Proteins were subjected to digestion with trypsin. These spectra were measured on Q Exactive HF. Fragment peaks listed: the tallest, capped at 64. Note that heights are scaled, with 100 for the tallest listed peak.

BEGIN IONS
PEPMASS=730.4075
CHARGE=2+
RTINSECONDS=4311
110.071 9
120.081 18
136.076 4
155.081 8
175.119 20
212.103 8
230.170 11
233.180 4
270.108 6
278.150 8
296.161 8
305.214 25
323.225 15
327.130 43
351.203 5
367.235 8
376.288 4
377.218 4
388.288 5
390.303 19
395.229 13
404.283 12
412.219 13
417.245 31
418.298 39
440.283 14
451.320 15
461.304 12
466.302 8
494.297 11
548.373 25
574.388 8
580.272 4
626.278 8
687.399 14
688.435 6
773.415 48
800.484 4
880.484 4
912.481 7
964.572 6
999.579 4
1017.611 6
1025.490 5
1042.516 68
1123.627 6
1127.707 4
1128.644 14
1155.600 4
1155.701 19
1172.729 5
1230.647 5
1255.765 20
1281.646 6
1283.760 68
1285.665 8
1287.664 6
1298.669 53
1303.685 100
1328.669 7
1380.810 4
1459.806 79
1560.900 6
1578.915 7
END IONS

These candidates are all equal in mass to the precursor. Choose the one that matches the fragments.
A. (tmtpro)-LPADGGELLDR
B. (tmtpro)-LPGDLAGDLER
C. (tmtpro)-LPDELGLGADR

B ((tmtpro)-LPGDLAGDLER).

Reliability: 0.99
Fragment matches:
175.119,y_1
270.108,PGD internal
305.214,cleaved tag
390.303,a_1
417.245,y_3
418.298,b_1
687.399,b_4
773.415,y_7
800.484,b_5
1025.490,y_10-NH3
1042.516,y_10
1459.806,precursor